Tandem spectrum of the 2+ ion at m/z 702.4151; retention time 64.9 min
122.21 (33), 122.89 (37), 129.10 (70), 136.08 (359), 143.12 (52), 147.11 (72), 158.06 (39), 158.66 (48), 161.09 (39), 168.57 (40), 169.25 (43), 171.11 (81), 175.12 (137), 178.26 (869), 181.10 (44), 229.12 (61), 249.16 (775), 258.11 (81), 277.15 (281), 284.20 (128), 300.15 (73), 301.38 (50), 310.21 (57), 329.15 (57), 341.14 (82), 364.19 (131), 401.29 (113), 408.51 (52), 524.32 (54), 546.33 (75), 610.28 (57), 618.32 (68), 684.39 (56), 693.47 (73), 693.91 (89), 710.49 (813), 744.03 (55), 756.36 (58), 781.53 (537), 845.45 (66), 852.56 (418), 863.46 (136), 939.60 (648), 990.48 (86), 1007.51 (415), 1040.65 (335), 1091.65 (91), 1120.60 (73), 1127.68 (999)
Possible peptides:
  LYSTSAAPLVLLR (firm)
Formula: C65H110N16O18
Calculated monoisotopic mass: 1402.8184 Da
Explained intensity: 62%
Source protein: Ubiquinone biosynthesis monooxygenase COQ6, mitochondrial (COQ6, A0A2I3M303)
Residues: 433-445
Observed mass: 1402.816 Da
Order not shown by the fragments: L1-Y2, P8-V10
Annotated peaks:
136.08	Y immonium
175.12	y1
249.16	a2
277.15	b2
310.21	internal PLV
364.19	b3
401.29	y3
693.47	y6-17
710.49	y6
781.53	y7
852.56	y8
939.60	y9
1040.65	y10
1127.68	y11
Probable second peptide in the scan: VALIGSPVDLTYR [z=2] - b2 171.11, b3 284.20, y7 863.46, y9 1007.51, y10 1120.60

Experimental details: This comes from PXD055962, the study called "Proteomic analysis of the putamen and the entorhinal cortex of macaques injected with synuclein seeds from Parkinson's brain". Putamen and entorhinal cortex patches lysed in RIPA; 5 µg protein short SDS-PAGE, in-gel trypsin digestion, peptide extraction; label-free LC-MS/MS on Orbitrap Fusion Lumos. Sample details: organism: Papio (baboon). Proteins were proteolysed with trypsin. The instrument in this experiment was Orbitrap Fusion Lumos; ions were fragmented by HCD.